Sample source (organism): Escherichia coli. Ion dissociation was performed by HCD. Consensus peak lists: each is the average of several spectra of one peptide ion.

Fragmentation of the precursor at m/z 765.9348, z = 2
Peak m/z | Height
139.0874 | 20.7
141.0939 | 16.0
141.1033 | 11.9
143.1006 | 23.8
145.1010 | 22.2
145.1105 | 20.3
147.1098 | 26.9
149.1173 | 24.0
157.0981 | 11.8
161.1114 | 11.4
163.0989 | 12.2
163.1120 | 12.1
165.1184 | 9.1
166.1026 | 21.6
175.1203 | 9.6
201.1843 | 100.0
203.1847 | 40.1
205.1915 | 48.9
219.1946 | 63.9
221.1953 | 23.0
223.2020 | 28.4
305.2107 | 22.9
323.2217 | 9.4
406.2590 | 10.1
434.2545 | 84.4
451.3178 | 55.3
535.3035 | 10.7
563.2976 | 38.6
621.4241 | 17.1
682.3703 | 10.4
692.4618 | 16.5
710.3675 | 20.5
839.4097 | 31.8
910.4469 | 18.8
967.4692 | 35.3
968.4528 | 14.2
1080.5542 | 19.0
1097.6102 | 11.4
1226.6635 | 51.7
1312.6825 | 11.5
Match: [iTRAQ8plex]-EEFEAGIK[iTRAQ8plex], near certain, 99%
Elemental formula: C55[13C]14H111N15[15N]2O21
Matched intensity: 38%
Bonds covered: 7 of 7
Species: Escherichia coli
Residues whose order the peaks leave open: none
Fragment assignments:
434.2545  b1
451.3178  y1
563.2976  b2
967.4692  b6
839.4097  b4
305.2107  whole tag
710.3675  b3
1080.5542  b7
910.4469  b5
621.4241  y3
692.4618  y4
1097.6102  y7
535.3035  a2
682.3703  a3
406.2590  a1